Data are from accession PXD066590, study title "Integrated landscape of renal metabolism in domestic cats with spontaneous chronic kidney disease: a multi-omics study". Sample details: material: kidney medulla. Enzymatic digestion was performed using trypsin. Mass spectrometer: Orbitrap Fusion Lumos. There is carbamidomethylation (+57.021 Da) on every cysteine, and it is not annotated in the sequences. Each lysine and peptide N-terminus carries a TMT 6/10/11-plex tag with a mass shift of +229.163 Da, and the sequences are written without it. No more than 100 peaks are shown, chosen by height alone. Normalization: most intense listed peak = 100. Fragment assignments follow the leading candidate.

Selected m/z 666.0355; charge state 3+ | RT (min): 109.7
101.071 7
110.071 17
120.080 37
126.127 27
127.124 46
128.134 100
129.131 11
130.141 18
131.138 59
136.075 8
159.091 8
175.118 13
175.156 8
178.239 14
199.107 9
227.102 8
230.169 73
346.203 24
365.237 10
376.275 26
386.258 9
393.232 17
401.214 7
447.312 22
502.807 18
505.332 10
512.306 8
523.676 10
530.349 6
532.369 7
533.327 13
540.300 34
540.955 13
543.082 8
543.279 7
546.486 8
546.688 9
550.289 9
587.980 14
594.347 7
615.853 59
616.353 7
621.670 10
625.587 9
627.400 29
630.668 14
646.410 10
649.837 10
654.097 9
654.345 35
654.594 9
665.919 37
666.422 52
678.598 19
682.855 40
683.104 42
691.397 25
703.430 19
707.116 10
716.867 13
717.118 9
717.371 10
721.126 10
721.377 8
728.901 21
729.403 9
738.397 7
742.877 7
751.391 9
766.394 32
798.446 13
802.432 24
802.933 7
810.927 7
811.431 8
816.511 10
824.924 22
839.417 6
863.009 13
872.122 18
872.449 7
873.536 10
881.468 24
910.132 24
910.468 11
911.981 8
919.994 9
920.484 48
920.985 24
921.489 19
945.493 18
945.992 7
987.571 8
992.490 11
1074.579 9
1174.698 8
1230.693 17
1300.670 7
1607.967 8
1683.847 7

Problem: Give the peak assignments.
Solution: 175.118 y1 +R, 401.214 y3 +PE, 502.807 y6++ +VFK, 1230.693 y8 +PE, 615.853 y8++, 728.901 y10++ +PE, 802.432 y11++ +F, 393.232 b1 +Y, 540.300 b2 +F, 766.394 b4 +PE, 992.490 b6 +PE, 798.446 b9++ +VFK, 987.571 y6-NH3, 365.237 a1, 512.306 a2, 738.397 a4, 120.080 imm F, 136.075 imm Y, 230.169 intact tag, 126.127 tag reporter, 127.124 tag reporter, 128.134 tag reporter, 129.131 tag reporter, 130.141 tag reporter, 131.138 tag reporter, 616.353 y8++ isotope, 729.403 y10++ isotope, 802.933 y11++ isotope

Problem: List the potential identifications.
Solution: YFPEPEVFKPER
Confidence in the match: firm, 99%

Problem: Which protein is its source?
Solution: Cytochrome P450 family 39 subfamily A member 1 (CYP39A1, A0ABI7YWN7), residues 378 to 389.